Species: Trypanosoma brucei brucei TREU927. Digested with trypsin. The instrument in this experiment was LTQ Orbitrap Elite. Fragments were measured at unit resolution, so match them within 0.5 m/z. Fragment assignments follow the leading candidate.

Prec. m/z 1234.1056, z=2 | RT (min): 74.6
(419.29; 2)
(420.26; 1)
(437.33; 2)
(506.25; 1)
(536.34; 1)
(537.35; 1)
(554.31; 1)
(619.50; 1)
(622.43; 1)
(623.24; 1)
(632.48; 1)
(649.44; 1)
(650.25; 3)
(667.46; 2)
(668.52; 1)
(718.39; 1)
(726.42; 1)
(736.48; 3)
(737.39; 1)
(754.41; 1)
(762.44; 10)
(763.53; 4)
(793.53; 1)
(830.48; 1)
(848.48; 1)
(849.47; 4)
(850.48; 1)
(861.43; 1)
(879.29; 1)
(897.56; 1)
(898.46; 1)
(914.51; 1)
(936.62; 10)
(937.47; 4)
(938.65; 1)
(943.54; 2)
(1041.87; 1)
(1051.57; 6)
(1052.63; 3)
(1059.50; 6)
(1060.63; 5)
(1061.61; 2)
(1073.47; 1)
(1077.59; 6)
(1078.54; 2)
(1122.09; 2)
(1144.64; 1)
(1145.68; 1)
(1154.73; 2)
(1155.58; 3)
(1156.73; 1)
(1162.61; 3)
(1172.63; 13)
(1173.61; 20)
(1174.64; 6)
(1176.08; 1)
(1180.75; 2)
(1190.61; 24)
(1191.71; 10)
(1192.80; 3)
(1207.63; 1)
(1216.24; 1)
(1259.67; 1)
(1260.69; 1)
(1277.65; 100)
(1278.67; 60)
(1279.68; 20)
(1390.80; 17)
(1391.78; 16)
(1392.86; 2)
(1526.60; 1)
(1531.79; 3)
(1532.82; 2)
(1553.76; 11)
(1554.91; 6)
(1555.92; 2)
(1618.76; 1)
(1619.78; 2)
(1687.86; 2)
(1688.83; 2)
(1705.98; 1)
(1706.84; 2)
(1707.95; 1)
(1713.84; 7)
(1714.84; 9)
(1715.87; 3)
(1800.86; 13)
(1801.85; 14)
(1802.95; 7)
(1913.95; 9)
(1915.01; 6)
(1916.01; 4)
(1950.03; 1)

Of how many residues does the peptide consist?
Number of residues: 22.

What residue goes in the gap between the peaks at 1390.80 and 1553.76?
The two peaks differ by 162.96; this matches tyrosine (Y), residue mass 163.06.

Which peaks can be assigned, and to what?
419.29 y3 +MLR | 762.44 y6 +PFV | 849.47 y7 +S | 936.62 y8 +S | 1051.57 y9 +D | 1180.75 y10 +E | 1277.65 y11 +P | 1390.80 y12 +L | 1553.76 y13 +Y | 1713.84 y14 +C[Carbamidomethyl] | 1800.86 y15 +S | 1913.95 y16 +L | 667.46 b7 | 1077.59 b10 +SC[Carbamidomethyl]Y | 1190.61 b11 +L | 1531.79 b14 +PED | 650.25 b7-NH3 | 736.48 b8-H2O | 1059.50 b10-H2O | 1172.63 b11-H2O | 1173.61 b11-NH3 | 668.52 b7+i | 763.53 y6+i | 850.48 y7+i | 937.47 y8+i | 1052.63 y9+i | 1078.54 b10+i | 1174.64 b11-NH3+i | 1191.71 b11+i | 1278.67 y11+i | 1391.78 y12+i | 1532.82 b14+i | 1554.91 y13+i | 1801.85 y15+i | 1915.01 y16+i

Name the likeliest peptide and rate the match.
GPNSVVLSC[Carbamidomethyl]YLPEDSSPFVMLR
Match probability: 99%

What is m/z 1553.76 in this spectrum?
The peak at m/z 1553.76 is y13: the last 13 residues (YLPEDSSPFVMLR), charge 1+.

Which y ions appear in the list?
y3, y6, y7, y8, y9, y10, y11, y12, y13, y14, y15 and y16.

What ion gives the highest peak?
Ion y11 is the peak at m/z 1277.65: the last 11 residues (PEDSSPFVMLR), charge 1+.